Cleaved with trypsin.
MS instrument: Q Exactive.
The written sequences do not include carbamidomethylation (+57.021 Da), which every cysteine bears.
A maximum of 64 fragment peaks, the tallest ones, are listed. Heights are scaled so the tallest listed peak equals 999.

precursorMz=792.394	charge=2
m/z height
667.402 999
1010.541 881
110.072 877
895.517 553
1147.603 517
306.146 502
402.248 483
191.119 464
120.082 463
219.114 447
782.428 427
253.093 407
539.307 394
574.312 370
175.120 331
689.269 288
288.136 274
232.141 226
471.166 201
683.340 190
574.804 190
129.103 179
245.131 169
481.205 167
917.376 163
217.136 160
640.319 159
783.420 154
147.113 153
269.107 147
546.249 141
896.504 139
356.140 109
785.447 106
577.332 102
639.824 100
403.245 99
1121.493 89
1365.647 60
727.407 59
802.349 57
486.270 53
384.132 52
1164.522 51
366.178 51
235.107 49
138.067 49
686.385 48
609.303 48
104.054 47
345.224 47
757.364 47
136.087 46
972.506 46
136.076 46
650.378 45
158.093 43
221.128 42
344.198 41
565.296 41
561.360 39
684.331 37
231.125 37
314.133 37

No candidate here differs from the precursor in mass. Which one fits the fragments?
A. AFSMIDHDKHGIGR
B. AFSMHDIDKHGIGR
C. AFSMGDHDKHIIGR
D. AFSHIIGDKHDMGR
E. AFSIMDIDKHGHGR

B. Tally of matched b and y ions: 16 for A, 18 for B, 10 for C, 7 for D and 7 for E.

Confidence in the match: 99%
Annotated peaks: 104.054 (imm(M)), 110.072 (imm(H)), 120.082 (imm(F)), 158.093 (y1-NH3), 175.120 (y1), 191.119 (a2), 219.114 (b2), 232.141 (y2), 235.107 (FS internal), 253.093 (HD internal), 269.107 (MH internal), 288.136 (b3-H2O), 306.146 (b3), 345.224 (y3), 356.140 (SMH internal), 366.178 (HDI internal), 384.132 (MHD internal), 402.248 (y4), 471.166 (SMHD internal), 481.205 (HDID internal), 539.307 (y5), 565.296 (y10-H2O^2), 574.312 (y10^2), 639.824 (y11^2), 650.378 (y6-NH3), 667.402 (y6), 683.340 (y12^2), 689.269 (b6), 782.428 (y7), 802.349 (b7), 895.517 (y8), 917.376 (b8), 1010.541 (y9), 1147.603 (y10), 1164.522 (b10-H2O)